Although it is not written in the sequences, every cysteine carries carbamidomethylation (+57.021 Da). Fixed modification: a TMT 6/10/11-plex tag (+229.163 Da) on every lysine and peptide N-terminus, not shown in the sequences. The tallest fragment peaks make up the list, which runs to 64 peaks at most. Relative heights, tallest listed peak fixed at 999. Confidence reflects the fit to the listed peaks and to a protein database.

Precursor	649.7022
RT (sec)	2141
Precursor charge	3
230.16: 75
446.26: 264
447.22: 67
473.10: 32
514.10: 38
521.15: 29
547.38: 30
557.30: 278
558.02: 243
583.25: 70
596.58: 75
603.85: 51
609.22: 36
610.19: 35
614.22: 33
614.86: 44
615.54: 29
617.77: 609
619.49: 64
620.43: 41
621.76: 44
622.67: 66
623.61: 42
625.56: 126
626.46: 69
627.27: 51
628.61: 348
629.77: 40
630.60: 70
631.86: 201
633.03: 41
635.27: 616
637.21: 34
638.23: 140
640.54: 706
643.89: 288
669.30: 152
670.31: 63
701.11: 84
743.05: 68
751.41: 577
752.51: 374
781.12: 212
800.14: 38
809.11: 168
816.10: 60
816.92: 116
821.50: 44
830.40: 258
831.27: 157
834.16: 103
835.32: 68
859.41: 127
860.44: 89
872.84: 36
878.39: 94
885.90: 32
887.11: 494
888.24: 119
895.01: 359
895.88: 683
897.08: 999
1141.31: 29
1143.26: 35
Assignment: TDTGTESKPQGVIR [0.99]
Modifications: only the fixed ones
Formula: C77[13C]8H145N21[15N]2O28
Species: Homo sapiens
Measured neutral mass: 1946.085 Da
Matched peaks:
* 669.30 = y(6)
* 514.10 = y(7)(2+)
* 557.30 = y(8)(2+)
* 701.11 = y(11)(2+)
* 751.41 = y(12)(2+)
* 809.11 = y(13)(2+)
* 446.26 = b(2)
* 547.38 = b(3)
* 834.16 = b(6)
* 781.12 = b(11)(2+)
* 830.40 = b(12)(2+)
* 887.11 = b(13)(2+)
* 878.39 = b(13)-H2O(2+) or b(13)-NH3(2+)
* 643.89 = parent-H2O(3+)
* 447.22 = b(2) 13C
* 670.31 = y(6) 13C
* 835.32 = b(6) 13C

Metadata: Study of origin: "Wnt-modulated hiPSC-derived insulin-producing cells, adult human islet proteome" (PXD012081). Sample species: Homo sapiens. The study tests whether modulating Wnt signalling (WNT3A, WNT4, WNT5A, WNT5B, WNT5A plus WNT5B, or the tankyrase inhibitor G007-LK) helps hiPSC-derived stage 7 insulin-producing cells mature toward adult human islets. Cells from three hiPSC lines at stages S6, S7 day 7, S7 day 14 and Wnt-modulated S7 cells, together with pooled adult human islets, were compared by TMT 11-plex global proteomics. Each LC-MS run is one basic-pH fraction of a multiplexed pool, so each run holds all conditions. Sample details: run type: fraction series; material: hiPSC-derived pancreatic endocrine cells and adult pancreatic islets (mixed in TMT pool); extract: basic pH reversed-phase peptide fraction. Peptides were generated by digestion with trypsin. Instrument = Orbitrap Fusion; fragmentation = CID. Fragments were measured at unit resolution, so match them within 0.5 m/z.